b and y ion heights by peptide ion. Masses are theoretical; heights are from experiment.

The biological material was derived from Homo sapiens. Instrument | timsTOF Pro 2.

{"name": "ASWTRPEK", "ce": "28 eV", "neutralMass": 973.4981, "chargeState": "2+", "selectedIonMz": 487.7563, "mass": [276.155, 373.208, 446.203, 529.309, 602.305, 630.357, 699.357, 816.436, 828.400, 903.468], "rel": [22, 24, 15, 17, 11, 100, 12, 86, 26, 26], "ann": ["y2", "y3", "b4", "y4", "b5", "y5", "b6", "y6", "b7", "y7"]}

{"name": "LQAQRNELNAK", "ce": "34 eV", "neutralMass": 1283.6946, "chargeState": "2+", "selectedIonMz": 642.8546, "mass": [218.150, 242.150, 313.187, 332.193, 441.246, 445.277, 597.347, 688.362, 711.390, 840.432, 844.464, 953.516, 972.522, 1043.559, 1067.559, 1138.596], "rel": [61, 79, 99, 89, 96, 88, 85, 56, 26, 68, 55, 100, 12, 66, 45, 12], "ann": ["y2", "b2", "b3", "y3", "b4", "y4", "b5", "y6", "b6", "b7", "y7", "b8", "y8", "y9", "b9", "b10"]}

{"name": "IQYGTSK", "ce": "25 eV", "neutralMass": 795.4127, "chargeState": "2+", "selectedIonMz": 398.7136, "mass": [234.145, 242.150, 335.193, 392.214, 405.213, 555.277, 650.314, 683.336], "rel": [27, 31, 27, 46, 26, 100, 28, 42], "ann": ["y2", "b2", "y3", "y4", "b3", "y5", "b6", "y6"]}

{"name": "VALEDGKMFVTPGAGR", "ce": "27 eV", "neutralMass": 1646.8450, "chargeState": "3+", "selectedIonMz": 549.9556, "mass": [229.130, 232.140, 279.653, 284.197, 360.199, 413.239, 457.252, 496.250, 528.266, 545.784, 558.299, 560.800, 596.308, 618.314, 657.368, 682.835, 713.383, 739.377, 774.896, 804.436, 844.423, 935.477, 991.492, 1090.560, 1120.593, 1191.608], "rel": [83, 80, 66, 24, 45, 43, 100, 31, 44, 41, 78, 53, 41, 51, 92, 61, 27, 71, 100, 58, 34, 53, 65, 16, 21, 44], "ann": ["y5 2+", "y2", "y6 2+", "b3", "y4", "b4", "y5", "b9 2+", "b5", "b10 2+", "y6", "y11 2+", "b11 2+", "y12 2+", "y7", "y13 2+", "b7", "y14 2+", "y15 2+", "y8", "b8", "y9", "b9", "b10", "y11", "b11"]}

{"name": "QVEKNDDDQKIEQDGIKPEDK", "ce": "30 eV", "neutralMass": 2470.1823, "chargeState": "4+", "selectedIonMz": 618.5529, "mass": [228.134, 262.140, 391.182, 393.721, 415.188, 451.235, 488.235, 515.264, 579.786, 616.330, 636.328, 657.320, 700.375, 714.342, 721.842, 729.414, 764.404, 786.436, 821.918, 829.369, 843.384, 879.431, 901.463, 944.396, 992.485, 993.966, 1029.521, 1072.454, 1271.648], "rel": [49, 52, 42, 100, 41, 34, 72, 24, 45, 27, 89, 49, 76, 23, 31, 17, 56, 30, 6, 42, 16, 34, 17, 23, 7, 31, 26, 23, 14], "ann": ["b2", "y2", "y3", "y7 2+", "b7 2+", "y8 2+", "y4", "y9 2+", "y10 2+", "y5", "y11 2+", "b11 2+", "y12 2+", "b6", "b12 2+", "y6", "y13 2+", "y7", "y14 2+", "b7", "b14 2+", "y15 2+", "y8", "b8", "b17 2+", "y17 2+", "y9", "b9", "y11"]}

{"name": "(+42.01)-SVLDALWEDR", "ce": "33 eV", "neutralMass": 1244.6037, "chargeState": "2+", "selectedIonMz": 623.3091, "mass": [290.146, 342.202, 419.188, 457.229, 528.266, 605.268, 718.352, 789.389, 827.430, 904.416, 1017.500], "rel": [64, 63, 61, 60, 77, 28, 100, 80, 41, 63, 51], "ann": ["y2", "b3", "y3", "b4", "b5", "y4", "y5", "y6", "b7", "y7", "y8"]}

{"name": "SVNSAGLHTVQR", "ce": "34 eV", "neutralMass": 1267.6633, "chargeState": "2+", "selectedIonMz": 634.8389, "mass": [301.151, 303.178, 388.183, 402.246, 459.220, 503.294, 516.241, 629.325, 640.353, 753.437, 766.384, 810.458, 867.432, 881.495, 966.500, 968.527, 1082.570, 1094.559, 1181.639], "rel": [26, 30, 20, 14, 20, 69, 31, 12, 100, 22, 24, 81, 20, 26, 6, 35, 35, 23, 25], "ann": ["b3", "y2", "b4", "y3", "b5", "y4", "b6", "b7", "y5", "y6", "b8", "y7", "b9", "y8", "b10", "y9", "y10", "b11", "y11"]}

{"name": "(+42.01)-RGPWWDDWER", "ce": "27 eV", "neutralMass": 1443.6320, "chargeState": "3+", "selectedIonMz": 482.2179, "mass": [304.162, 360.651, 420.693, 490.241, 571.246, 605.268, 720.295, 725.352, 840.379], "rel": [100, 82, 62, 82, 49, 83, 93, 39, 50], "ann": ["y2", "y5 2+", "b6 2+", "y3", "b8 2+", "y4", "y5", "b5", "b6"]}